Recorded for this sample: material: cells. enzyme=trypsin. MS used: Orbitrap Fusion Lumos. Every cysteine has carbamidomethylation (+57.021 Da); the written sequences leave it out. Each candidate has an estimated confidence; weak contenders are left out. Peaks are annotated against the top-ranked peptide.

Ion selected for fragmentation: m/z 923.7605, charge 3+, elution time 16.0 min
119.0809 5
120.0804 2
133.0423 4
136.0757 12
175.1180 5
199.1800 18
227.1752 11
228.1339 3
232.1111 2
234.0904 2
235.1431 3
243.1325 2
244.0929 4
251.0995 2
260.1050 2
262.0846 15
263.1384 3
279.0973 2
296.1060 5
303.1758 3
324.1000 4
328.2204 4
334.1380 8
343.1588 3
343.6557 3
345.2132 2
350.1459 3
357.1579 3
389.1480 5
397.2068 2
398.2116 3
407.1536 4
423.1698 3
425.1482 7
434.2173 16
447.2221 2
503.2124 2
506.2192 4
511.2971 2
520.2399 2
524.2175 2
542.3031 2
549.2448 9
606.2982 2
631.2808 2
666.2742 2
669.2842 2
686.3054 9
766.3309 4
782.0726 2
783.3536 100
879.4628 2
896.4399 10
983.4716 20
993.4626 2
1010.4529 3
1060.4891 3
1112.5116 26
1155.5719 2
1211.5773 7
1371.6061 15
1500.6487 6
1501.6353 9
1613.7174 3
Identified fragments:
175.1180 y1
303.1758 y2
434.2173 y3
549.2448 y4
686.3054 y5
343.6557 y5++
783.3536 y6
896.4399 y7
983.4716 y8
1112.5116 y9
1211.5773 y10
606.2982 y10++
1371.6061 y11
1500.6487 y12
1613.7174 y13
1010.4529 y16++
227.1752 b2
328.2204 b3
993.4626 b8
669.2842 y5-NH3
766.3309 y6-NH3
199.1800 a2
228.1339 internal VQ
232.1111 internal CV-CO
234.0904 internal TC-CO
235.1431 internal YV-CO
243.1325 internal LE
244.0929 internal QD
251.0995 internal DY-CO
260.1050 internal CV
262.0846 internal TC
263.1384 internal YV
279.0973 internal DY
296.1060 internal CY-CO
324.1000 internal CY
343.1588 internal VQD
350.1459 internal PHD
389.1480 internal ECV
407.1536 internal QDY
423.1698 internal CYV
425.1482 internal TCY
506.2192 internal YVQD
520.2399 internal QDYL
524.2175 internal TCYV
133.0423 imm. C(cam)
136.0757 imm. Y
Proposed peptide: LLTCYVQDYLECVESLPHDMQR
Confidence: 0.99
Also possible: none
Modified residues: only the fixed ones; Molecular formula: C119H185N31O39S3; Theoretical neutral mass: 2768.2608 Da; Mass error: -0.4 ppm; Backbone bonds with an ion: 17 of 21; Precursor neutral mass: 2768.260 Da; Residues whose order the peaks leave open: C4-V6, Q7-D8